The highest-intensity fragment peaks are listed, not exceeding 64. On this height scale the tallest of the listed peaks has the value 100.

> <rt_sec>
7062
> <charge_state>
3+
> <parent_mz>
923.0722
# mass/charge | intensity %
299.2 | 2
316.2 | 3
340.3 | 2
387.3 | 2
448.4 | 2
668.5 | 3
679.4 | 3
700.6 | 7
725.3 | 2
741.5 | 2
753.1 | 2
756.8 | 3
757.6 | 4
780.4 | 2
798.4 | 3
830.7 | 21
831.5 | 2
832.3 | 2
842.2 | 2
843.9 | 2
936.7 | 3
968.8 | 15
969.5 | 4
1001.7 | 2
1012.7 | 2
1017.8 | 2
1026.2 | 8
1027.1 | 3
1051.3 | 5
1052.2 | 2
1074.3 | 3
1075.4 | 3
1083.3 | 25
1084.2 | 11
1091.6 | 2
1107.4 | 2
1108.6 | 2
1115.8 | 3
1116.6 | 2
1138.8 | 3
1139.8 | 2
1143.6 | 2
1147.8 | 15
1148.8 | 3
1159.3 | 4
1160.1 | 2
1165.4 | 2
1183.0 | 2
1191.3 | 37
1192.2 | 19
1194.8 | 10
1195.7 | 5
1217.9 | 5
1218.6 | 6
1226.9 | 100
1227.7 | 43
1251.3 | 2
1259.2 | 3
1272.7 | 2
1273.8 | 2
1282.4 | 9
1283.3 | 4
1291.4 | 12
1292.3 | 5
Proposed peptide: WEASENDLYFLM[Oxidation]QNDTDSFNRR [high]
Chemical formula: C119H171N33O42S; Mass error: -1.2 ppm; Backbone bonds with an ion: 12 of 21; From protein: Aminopeptidase N (pepN, Q6MK88); Organism: Bdellovibrio bacteriovorus; Observed mass: 2766.195 Da; Residues whose order the peaks leave open: L8-Y9, M12-D15, T16-D17, S18-R22
Peak assignments: 679.4 [y5] | 448.4 [y7²⁺] | 700.6 [y11²⁺] | 756.8 [y12²⁺] | 830.7 [y13²⁺] | 968.8 [y15²⁺] | 1026.2 [y16²⁺] | 1083.3 [y17²⁺] | 1147.8 [y18²⁺] | 1191.3 [y19²⁺] | 1226.9 [y20²⁺] | 1291.4 [y21²⁺] | 316.2 [b2] | 387.3 [b3] | 1282.4 [y21-H2O²⁺ or y21-NH3²⁺]

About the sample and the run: Recorded for this sample: organism: Bdellovibrio bacteriovorus; material: cells; extract: sucrose gradient top fraction (soluble cytosolic proteins); method: LTQ Orbitrap Velos, CID, 120 min stepped gradient. Proteolytic enzyme: trypsin. Fragmentation | CID. Fragment tolerance: 0.5 m/z.